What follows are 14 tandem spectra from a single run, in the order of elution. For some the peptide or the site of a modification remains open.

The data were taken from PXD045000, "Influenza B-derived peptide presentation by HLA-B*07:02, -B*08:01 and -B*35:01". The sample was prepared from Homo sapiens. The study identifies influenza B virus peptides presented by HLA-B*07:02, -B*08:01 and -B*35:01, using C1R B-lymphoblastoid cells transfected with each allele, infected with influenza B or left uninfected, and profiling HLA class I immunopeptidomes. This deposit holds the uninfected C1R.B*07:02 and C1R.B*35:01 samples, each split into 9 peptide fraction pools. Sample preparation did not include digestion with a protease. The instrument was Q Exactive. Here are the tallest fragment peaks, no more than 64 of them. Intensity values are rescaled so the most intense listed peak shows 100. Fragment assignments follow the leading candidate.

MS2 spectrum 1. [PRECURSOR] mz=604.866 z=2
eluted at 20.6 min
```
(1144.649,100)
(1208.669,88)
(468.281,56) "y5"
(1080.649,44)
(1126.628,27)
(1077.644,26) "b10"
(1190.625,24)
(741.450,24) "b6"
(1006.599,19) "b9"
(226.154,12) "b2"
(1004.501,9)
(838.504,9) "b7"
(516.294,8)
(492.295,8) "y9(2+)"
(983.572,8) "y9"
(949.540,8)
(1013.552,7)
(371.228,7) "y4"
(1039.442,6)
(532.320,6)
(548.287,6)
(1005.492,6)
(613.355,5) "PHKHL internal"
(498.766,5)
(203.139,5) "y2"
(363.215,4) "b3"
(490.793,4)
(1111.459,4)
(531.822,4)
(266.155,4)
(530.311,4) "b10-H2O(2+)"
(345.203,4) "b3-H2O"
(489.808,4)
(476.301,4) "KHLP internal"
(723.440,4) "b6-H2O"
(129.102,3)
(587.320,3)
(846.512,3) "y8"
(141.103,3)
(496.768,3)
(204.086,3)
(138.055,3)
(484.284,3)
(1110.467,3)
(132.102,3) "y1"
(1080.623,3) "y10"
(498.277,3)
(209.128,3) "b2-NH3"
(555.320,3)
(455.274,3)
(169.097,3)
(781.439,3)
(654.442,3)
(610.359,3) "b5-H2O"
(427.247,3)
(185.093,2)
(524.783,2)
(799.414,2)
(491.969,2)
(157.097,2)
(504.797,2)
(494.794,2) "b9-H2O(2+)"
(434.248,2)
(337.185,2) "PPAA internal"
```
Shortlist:
1. KPHKHLPPAAL - 99%

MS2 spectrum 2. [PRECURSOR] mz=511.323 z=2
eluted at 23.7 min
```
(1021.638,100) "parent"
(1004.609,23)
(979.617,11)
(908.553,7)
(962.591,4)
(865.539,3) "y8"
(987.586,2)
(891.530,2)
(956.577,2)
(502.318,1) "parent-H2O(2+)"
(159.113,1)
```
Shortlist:
1. RPRRGIPGL - 60%

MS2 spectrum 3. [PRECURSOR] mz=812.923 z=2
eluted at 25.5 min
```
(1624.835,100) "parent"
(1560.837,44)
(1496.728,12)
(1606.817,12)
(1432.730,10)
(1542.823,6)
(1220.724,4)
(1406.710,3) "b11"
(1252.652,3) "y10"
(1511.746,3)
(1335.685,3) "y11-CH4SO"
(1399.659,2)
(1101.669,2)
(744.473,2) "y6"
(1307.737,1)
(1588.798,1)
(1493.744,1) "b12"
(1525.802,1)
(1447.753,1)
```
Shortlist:
1. KPM[+15.9949]SYEEKRQLSL - 90%

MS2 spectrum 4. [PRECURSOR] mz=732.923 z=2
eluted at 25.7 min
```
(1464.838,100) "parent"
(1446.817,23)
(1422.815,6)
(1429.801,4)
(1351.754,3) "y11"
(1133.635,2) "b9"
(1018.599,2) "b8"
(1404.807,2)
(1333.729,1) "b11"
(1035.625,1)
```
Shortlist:
1. LPRRPQNRDSIL - 90%

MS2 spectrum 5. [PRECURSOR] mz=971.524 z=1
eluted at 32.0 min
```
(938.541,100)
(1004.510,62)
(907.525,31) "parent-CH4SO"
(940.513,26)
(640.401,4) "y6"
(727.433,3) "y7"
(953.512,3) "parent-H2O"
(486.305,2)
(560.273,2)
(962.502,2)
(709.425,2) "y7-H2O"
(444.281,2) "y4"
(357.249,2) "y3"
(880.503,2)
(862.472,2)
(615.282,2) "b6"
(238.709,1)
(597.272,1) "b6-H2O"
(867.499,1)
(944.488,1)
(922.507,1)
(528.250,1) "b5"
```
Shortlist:
1. M[+15.9949]PSPVSPKL - 90%

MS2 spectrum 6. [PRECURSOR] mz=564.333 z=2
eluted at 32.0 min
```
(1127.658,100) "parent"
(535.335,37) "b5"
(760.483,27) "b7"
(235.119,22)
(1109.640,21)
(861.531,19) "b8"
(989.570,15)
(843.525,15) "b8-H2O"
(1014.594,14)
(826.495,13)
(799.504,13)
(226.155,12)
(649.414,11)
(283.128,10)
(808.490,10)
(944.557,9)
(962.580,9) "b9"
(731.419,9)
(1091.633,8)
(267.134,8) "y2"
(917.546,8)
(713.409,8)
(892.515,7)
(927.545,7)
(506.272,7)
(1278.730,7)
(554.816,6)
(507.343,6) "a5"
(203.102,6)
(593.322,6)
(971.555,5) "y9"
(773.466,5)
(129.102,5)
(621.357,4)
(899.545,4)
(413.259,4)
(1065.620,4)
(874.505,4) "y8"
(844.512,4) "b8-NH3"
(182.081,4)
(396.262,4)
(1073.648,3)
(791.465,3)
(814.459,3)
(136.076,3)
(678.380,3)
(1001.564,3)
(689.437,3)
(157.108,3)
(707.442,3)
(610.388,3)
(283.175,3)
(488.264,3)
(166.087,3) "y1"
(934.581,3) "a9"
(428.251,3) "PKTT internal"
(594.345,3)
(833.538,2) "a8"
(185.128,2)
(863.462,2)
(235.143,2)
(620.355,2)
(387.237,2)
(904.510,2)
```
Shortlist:
1. RPPAIPKTTF - 99%
Probably co-isolated: HPTLGPKITY, charge 2, m/z 563.82; its peaks: 182.081 y1, 235.119 b2, 283.128 y2, 506.272 b5, 621.357 y5, 678.380 y6, 731.419 b7, 791.465 y7, 892.515 y8, 989.570 y9

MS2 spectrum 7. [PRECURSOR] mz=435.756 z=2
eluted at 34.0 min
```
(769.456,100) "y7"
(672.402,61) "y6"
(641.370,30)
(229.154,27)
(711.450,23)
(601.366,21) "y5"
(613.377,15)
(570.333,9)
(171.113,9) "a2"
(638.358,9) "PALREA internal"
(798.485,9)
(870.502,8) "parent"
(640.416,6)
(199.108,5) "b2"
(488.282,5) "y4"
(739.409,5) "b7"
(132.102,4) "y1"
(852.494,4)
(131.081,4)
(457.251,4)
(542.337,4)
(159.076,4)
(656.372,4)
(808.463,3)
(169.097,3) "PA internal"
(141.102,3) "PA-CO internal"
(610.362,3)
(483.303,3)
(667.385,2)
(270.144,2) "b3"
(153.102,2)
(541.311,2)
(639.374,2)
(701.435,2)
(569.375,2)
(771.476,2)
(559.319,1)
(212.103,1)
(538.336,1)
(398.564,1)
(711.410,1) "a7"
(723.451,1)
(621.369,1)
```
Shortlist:
1. TPALREAL - 95%

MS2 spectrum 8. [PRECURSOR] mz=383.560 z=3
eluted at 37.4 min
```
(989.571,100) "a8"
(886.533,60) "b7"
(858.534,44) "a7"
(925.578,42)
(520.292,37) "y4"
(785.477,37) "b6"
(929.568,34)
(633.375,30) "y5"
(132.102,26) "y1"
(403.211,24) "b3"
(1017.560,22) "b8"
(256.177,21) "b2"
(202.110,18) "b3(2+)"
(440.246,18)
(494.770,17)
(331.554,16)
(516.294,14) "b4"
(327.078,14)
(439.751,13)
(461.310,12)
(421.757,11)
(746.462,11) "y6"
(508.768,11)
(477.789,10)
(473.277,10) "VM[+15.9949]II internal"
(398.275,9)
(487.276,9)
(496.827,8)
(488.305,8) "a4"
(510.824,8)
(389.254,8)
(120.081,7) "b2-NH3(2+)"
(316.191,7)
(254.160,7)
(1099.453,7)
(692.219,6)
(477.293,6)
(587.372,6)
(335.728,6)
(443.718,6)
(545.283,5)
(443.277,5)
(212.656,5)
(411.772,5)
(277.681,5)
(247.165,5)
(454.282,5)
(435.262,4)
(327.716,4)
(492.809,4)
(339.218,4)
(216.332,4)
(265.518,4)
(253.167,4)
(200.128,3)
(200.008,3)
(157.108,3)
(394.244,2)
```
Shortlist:
1. RVM[+15.9949]IIRTML - 99%

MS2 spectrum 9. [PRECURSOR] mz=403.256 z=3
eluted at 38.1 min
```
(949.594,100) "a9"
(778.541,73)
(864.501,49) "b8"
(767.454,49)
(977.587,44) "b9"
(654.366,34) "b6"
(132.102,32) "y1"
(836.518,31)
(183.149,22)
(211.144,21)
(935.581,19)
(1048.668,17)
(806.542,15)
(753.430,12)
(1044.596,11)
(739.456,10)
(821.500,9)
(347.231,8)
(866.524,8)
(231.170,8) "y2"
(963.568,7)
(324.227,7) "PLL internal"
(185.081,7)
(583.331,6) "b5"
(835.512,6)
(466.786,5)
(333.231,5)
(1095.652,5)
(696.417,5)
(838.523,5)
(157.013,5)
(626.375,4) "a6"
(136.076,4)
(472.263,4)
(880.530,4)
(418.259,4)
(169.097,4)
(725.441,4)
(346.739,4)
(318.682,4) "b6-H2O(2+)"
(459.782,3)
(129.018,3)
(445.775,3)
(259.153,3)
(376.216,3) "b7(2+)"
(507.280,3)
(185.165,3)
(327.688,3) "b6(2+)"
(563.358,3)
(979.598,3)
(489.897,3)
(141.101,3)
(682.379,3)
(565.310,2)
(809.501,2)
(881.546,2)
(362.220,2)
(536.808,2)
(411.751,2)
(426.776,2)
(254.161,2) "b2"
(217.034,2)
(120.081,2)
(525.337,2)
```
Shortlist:
1. RPSNKAPLLVL - 99%

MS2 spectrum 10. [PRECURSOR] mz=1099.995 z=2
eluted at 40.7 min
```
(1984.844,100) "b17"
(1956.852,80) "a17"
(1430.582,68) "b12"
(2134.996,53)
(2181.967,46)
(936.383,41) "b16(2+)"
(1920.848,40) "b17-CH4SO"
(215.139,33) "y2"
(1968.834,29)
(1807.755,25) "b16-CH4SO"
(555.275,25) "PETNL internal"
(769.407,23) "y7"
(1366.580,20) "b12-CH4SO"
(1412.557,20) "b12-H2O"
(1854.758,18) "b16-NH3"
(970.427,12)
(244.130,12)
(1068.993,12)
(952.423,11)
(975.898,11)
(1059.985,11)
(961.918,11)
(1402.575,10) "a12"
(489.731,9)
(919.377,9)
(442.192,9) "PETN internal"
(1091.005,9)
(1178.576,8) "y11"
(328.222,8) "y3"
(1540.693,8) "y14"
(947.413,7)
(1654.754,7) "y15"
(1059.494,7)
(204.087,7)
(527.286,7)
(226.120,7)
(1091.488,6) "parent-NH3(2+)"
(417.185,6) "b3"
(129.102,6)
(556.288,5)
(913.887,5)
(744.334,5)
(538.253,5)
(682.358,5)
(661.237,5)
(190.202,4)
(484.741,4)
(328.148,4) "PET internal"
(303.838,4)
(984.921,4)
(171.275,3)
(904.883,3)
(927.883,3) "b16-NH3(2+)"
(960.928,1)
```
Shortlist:
1. [+42.0106]-MDKQNSQM[+15.9949]NASHPETNLPV - 90%

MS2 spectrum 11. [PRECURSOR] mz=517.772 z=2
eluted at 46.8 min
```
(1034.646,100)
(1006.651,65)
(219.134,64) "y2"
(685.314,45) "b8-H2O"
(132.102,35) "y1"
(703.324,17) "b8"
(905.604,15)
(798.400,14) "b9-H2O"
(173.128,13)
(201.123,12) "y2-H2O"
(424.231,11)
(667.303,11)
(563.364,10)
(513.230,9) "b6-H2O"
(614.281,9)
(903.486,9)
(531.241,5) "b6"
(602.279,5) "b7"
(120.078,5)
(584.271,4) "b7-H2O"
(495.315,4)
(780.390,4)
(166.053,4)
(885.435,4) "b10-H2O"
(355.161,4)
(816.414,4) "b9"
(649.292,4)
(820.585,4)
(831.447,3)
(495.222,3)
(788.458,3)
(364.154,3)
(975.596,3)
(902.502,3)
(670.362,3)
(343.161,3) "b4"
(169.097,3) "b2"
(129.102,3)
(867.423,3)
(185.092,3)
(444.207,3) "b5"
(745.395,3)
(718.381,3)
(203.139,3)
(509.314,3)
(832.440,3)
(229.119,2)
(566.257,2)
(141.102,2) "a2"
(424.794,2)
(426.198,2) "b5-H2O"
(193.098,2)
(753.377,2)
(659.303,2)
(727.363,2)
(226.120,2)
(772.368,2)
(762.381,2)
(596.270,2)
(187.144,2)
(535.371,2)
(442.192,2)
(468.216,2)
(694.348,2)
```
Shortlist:
1. APSSTSATISL - 99%

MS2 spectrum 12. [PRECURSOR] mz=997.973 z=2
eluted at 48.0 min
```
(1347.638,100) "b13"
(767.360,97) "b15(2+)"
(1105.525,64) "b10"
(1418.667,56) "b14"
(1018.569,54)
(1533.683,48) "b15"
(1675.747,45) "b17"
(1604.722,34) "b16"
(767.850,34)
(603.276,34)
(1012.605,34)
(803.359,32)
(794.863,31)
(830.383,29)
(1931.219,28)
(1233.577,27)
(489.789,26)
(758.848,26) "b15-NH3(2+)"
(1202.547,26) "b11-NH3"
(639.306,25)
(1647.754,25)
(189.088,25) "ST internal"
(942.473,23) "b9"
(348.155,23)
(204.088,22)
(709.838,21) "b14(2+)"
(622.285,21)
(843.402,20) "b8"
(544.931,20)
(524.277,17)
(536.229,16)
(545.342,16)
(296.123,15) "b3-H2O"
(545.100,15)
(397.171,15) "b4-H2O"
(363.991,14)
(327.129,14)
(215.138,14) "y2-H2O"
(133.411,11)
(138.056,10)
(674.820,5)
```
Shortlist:
1. DPTTNSARVYNGAADAASTL - 90%

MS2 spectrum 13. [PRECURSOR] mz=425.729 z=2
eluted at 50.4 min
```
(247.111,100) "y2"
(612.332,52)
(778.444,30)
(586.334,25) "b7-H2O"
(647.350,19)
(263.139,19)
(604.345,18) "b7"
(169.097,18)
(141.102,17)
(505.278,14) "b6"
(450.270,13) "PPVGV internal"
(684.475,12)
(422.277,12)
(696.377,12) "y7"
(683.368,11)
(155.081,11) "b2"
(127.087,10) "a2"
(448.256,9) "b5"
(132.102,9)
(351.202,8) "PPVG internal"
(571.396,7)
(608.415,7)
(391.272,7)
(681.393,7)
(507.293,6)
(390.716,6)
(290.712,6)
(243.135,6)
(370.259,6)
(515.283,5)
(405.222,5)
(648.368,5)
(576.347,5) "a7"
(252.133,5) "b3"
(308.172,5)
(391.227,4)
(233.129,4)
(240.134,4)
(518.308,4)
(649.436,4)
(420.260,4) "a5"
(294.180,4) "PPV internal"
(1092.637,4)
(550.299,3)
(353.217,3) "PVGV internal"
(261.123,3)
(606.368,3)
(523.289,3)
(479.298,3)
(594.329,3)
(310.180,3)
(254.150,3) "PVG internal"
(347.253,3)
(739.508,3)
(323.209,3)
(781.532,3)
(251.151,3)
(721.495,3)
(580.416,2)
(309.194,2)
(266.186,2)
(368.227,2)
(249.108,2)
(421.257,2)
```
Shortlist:
1. GPPPVGVPM - 99%

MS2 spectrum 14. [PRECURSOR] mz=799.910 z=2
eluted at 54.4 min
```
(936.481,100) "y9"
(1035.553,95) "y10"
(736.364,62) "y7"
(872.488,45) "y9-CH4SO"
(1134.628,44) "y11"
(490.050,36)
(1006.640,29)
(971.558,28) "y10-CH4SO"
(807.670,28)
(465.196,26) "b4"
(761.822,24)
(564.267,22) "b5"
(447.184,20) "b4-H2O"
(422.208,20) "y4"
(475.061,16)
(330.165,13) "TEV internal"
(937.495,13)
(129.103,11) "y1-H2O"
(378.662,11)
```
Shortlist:
1. SFTEVVSISNLGM[+15.9949]AK - 90%